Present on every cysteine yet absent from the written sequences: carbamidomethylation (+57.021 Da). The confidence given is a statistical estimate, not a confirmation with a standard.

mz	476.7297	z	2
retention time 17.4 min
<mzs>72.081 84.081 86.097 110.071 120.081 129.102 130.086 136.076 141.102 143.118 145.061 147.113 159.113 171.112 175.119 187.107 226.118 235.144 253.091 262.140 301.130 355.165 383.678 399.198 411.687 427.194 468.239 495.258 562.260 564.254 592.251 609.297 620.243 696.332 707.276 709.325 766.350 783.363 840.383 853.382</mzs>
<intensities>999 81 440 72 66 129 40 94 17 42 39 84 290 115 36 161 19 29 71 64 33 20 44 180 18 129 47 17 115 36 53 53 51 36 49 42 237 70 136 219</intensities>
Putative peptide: VSGFYHDK
Certainty: confident
Next best: -
PTMs: none | Formula: C44H61N11O13 | Calculated mass: 951.4450 Da | Precursor error: -0.2 ppm | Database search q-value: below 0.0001 | Measured neutral mass: 951.445 Da
Peaks accounted for:
* 72.08 = immonium V
* 84.08 = immonium K-NH3
* 110.07 = immonium H
* 120.08 = immonium F
* 129.10 = y1-H2O
* 130.09 = y1-NH3
* 136.08 = immonium Y
* 145.06 = internal SG
* 147.11 = y1
* 159.11 = a2
* 187.11 = b2
* 226.12 = b3-H2O
* 253.09 = internal HD
* 262.14 = y2
* 301.13 = internal YH
* 355.17 = y5++
* 383.68 = y6++
* 399.20 = y3
* 427.19 = y7++
* 562.26 = y4
* 709.33 = y5
* 766.35 = y6
* 853.38 = y7
Probably mixed in: LGSSNSNFK, charge 2, m/z 477.24; its peaks: b2 171.11, y4 495.26, y5 609.30, y6 696.33, y7 783.36, y8 840.38

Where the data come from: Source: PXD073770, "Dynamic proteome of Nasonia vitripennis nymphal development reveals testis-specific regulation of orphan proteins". The sample was sourced from Nasonia vitripennis. Protein digestion was performed with trypsin. Mass spectrometer: Q Exactive HF.